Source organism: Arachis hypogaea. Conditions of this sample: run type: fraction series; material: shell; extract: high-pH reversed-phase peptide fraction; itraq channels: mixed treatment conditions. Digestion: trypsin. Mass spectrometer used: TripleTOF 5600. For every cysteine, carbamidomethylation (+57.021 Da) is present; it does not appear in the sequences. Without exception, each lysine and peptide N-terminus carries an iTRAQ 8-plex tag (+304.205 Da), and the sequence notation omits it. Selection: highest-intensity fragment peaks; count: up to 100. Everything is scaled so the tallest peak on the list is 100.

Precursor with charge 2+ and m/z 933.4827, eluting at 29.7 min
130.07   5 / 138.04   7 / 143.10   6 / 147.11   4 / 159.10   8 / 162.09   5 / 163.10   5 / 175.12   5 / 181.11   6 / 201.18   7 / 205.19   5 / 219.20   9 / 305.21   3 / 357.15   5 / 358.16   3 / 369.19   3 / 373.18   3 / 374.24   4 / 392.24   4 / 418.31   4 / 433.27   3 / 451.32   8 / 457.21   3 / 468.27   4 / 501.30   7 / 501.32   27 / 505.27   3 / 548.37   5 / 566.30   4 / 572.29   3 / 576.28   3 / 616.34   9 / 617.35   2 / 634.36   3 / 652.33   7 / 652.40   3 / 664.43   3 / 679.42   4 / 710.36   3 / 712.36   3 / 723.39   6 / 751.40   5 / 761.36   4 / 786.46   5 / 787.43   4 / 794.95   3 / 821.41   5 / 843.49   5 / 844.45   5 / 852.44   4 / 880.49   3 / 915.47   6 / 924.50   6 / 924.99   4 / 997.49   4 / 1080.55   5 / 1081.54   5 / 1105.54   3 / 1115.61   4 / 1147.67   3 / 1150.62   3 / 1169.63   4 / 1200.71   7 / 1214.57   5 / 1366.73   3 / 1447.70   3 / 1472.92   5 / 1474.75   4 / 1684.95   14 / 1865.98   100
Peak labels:
175.12: y1
501.32: y5
616.34: y6
786.46: y8
915.47: y9
1115.61: y11
1474.75: y14
392.24: b1
652.33: b3
751.40: b4
852.44: b5
1080.55: b7
505.27: b2-18
924.50: p-18^2+
924.99: p-17^2+
1865.98: p
305.21: intact tag
Peptide call: SMEVTVEGIN(deam)GVLGR, almost certain
PTMs: deamidation on N10
Formula: C72[13C]7H136N21[15N]O27S
Monoisotopic mass: 1864.9871 Da
Precursor error: -19.4 ppm
Backbone bonds with an ion: 9 of 14